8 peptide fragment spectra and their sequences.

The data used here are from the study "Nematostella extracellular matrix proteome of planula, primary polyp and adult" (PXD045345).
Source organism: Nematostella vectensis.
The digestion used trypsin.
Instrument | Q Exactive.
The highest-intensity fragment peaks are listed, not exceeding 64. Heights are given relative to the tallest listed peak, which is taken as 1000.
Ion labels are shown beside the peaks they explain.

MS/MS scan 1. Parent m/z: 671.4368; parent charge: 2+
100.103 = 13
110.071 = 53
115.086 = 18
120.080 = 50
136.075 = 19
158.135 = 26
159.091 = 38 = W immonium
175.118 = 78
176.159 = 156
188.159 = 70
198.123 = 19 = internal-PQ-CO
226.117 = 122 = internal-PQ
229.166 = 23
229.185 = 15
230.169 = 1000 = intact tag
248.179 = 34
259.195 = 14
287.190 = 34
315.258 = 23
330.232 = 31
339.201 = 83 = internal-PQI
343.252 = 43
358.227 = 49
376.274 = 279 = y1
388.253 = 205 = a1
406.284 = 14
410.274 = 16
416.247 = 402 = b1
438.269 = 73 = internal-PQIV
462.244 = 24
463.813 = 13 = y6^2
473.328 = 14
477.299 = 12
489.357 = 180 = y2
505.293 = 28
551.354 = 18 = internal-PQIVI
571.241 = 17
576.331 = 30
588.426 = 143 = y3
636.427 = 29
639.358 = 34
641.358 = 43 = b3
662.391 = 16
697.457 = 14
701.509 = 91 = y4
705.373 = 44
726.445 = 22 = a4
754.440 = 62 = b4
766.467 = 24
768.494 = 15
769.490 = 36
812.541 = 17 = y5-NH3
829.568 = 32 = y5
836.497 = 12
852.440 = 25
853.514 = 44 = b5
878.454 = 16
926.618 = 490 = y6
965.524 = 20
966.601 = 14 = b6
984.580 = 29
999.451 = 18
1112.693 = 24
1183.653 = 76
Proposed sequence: (tmt)-WPQIVIK(tmt) [0.99]
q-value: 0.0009
Residues the ladder does not order: none

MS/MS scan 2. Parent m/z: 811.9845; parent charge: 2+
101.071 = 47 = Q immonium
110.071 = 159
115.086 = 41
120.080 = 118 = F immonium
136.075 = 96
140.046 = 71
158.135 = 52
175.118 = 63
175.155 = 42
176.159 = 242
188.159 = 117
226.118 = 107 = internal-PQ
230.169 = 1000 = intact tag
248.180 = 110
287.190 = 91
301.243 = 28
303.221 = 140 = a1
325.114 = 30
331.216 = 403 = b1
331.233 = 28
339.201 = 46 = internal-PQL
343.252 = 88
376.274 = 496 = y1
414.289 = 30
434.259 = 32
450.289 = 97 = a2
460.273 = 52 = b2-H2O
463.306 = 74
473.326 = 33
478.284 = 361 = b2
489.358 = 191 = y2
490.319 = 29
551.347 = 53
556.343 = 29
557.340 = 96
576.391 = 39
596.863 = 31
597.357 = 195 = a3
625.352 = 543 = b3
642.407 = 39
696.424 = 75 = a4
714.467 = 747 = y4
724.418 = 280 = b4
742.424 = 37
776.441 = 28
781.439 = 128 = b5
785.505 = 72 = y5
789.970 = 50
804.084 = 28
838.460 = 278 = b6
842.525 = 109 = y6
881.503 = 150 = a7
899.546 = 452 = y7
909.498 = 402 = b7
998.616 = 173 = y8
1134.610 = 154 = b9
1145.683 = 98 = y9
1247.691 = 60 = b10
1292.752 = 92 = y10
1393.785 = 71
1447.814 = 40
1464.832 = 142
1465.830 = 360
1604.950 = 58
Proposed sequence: (tmt)-TFFVGGAPQLK(tmt) [0.99]
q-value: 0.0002
Residues the ladder does not order: P8-Q9

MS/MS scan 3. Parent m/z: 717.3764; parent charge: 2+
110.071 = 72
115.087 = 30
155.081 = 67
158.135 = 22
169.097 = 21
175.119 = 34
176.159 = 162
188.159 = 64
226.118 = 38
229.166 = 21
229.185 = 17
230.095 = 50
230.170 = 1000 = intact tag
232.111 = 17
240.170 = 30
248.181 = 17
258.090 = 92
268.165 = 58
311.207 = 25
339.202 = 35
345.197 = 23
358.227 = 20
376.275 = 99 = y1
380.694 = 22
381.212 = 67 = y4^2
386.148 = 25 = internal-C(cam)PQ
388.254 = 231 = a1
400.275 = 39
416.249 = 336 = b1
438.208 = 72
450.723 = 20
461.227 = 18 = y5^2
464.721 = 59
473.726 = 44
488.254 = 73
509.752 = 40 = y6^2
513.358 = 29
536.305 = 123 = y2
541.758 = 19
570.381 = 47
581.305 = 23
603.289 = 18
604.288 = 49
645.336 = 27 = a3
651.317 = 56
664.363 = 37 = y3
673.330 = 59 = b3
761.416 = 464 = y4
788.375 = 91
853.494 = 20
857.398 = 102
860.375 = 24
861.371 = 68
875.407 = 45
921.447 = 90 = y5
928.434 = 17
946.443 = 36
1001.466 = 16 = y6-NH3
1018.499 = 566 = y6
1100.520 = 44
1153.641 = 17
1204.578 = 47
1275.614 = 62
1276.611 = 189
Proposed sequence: (tmt)-WPC(cam)PQC(cam)K(tmt) [0.99]
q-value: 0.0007
Residues the ladder does not order: none

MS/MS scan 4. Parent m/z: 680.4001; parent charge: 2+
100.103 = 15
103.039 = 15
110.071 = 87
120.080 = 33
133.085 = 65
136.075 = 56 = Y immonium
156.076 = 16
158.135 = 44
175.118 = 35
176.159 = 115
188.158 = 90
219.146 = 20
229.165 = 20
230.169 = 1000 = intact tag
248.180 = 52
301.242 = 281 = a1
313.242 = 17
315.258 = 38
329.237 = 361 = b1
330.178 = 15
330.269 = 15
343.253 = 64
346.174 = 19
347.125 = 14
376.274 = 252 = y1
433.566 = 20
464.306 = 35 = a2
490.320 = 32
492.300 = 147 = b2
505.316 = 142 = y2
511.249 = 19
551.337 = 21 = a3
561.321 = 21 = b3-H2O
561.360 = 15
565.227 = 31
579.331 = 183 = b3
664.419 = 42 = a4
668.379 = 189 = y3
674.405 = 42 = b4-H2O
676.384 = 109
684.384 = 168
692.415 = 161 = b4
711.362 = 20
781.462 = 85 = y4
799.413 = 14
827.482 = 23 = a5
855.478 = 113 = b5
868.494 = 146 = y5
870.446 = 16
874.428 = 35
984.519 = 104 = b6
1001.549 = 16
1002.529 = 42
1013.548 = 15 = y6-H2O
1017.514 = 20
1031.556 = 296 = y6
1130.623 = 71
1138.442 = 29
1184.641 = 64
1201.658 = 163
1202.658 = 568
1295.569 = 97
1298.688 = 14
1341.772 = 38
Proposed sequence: (tmt)-VYSLYEK(tmt) [0.99]
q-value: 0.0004
Residues the ladder does not order: none

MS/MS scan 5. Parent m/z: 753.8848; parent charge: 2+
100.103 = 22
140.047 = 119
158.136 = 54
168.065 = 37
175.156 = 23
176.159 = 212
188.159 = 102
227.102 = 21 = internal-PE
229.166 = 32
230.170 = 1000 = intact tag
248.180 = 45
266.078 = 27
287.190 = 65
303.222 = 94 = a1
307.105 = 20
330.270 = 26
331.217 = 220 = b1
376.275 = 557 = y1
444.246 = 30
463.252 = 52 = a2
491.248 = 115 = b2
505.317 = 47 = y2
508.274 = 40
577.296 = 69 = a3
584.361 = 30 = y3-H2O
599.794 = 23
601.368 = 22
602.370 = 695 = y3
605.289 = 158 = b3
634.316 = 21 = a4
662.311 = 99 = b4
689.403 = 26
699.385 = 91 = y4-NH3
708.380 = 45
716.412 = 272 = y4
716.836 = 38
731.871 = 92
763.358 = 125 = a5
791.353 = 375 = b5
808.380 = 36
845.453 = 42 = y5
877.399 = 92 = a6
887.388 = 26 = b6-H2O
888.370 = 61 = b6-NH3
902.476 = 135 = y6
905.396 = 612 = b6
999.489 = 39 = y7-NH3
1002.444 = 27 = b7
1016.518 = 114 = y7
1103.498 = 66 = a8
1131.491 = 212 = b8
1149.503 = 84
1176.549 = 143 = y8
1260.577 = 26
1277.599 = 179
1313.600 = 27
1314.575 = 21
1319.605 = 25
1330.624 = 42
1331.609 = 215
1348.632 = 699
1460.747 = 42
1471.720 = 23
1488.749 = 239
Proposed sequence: (tmt)-TC(cam)NGENPEK(tmt) [0.99]
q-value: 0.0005
Residues the ladder does not order: none

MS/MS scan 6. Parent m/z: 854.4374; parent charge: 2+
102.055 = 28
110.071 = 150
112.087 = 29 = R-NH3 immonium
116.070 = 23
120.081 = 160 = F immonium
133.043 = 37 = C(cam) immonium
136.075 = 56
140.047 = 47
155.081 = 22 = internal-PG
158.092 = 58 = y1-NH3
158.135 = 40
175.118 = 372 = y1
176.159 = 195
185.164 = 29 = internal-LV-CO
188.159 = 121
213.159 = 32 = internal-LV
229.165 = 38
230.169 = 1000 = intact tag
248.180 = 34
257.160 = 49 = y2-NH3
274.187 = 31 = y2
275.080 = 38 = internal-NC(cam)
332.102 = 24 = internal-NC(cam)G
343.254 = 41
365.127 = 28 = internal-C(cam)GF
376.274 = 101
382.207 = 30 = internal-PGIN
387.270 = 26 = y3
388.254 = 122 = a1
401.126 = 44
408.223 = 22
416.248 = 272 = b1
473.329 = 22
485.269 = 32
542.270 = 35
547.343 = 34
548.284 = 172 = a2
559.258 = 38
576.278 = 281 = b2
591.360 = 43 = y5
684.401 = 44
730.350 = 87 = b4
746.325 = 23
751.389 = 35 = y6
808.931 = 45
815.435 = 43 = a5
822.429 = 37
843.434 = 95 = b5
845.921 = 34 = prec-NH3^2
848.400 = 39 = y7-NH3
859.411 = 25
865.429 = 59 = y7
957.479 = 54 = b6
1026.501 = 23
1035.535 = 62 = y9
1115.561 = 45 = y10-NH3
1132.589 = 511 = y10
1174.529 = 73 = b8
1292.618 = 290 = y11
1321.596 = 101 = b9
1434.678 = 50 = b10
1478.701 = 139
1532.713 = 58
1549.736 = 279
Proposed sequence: (tmt)-WC(cam)PGINC(cam)GFLVR [0.99]
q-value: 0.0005
Residues the ladder does not order: none

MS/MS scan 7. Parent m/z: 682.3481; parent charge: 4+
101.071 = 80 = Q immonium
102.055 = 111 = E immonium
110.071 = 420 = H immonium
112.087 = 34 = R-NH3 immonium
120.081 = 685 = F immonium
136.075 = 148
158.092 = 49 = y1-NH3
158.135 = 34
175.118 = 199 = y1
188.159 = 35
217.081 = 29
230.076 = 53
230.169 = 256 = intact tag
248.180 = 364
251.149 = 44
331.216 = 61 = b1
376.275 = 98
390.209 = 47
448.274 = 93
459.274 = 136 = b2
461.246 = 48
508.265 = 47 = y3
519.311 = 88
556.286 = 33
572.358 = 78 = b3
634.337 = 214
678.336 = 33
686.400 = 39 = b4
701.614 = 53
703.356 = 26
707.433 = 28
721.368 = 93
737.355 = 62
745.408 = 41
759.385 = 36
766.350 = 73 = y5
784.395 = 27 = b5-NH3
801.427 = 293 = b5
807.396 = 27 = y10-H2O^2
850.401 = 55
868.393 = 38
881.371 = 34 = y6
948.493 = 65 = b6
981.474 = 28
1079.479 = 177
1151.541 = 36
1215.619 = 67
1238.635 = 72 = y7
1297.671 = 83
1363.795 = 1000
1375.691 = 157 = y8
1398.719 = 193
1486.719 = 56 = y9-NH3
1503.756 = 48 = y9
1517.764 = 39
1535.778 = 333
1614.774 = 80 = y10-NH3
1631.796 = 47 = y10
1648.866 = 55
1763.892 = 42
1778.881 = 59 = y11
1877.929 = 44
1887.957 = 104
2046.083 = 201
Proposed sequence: (tmt)-TQLNDFFQQHK(tmt)DEEWFR [0.99]
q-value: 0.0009
Residues the ladder does not order: W15-F16

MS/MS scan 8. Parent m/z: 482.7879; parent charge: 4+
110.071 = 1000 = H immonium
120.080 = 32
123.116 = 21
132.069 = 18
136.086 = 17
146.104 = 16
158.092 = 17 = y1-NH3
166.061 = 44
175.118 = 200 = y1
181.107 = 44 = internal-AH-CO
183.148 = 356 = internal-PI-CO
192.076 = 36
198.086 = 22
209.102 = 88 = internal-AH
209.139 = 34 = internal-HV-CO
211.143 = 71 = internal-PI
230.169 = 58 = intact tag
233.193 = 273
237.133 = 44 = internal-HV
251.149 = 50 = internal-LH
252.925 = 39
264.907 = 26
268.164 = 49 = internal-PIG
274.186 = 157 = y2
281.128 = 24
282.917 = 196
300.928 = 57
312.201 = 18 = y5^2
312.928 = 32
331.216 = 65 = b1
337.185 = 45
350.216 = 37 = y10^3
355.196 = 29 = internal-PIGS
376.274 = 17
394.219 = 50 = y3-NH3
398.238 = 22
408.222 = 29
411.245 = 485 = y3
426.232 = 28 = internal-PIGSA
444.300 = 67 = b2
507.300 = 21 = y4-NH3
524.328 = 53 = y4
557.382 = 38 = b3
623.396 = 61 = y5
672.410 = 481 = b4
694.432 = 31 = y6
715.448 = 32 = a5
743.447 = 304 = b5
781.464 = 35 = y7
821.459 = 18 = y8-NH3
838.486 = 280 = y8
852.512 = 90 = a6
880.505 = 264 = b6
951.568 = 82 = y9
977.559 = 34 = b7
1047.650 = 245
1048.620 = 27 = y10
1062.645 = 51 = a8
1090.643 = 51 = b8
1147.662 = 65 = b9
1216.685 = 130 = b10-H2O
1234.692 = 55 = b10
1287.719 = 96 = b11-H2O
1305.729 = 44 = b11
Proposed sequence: (tmt)-TILDAHPIGSAVLHVR [0.99]
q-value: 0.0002
Residues the ladder does not order: none